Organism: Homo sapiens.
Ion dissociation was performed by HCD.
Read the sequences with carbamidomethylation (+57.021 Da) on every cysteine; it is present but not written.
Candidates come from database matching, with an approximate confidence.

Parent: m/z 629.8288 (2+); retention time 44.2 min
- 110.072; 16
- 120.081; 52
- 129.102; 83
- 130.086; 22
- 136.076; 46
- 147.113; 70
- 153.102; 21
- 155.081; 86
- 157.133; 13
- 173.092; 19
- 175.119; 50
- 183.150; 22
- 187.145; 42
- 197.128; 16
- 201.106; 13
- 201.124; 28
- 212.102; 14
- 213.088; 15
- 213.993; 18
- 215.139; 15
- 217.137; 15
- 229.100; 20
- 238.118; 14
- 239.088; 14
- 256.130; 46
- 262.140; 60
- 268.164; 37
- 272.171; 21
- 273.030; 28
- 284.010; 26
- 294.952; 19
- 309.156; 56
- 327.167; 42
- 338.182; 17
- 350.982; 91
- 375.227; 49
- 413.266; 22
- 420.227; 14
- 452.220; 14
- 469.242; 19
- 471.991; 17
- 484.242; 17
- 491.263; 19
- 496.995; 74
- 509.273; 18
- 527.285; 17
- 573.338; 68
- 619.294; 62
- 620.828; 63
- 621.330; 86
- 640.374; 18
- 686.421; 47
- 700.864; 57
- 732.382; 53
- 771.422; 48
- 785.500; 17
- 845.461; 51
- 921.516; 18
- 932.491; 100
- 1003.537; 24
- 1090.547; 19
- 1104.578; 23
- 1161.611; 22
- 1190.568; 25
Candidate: PGTASLIEDIDK 0.99
Protein match: U6 snRNA-associated Sm-like protein LSm1 (LSM1, O15116); Organism: Homo sapiens; Order not shown by the fragments: E8-D9
Peak labels: [(129.102, "y1-H2O+"), (130.086, "y1-NH3+"), (147.113, "y1+"), (155.081, "b2+"), (238.118, "b3-H2O+"), (256.130, "b3+"), (262.140, "y2+"), (309.156, "b4-H2O+"), (327.167, "b4+"), (375.227, "y3+"), (509.273, "b6-H2O+"), (527.285, "b6+"), (619.294, "y5+"), (620.828, "precursor-H2O++"), (621.330, "precursor-H2O++ iso1"), (640.374, "b7+"), (732.382, "y6+"), (845.461, "y7+"), (932.491, "y8+"), (1003.537, "y9+"), (1104.578, "y10+"), (1161.611, "y11+")]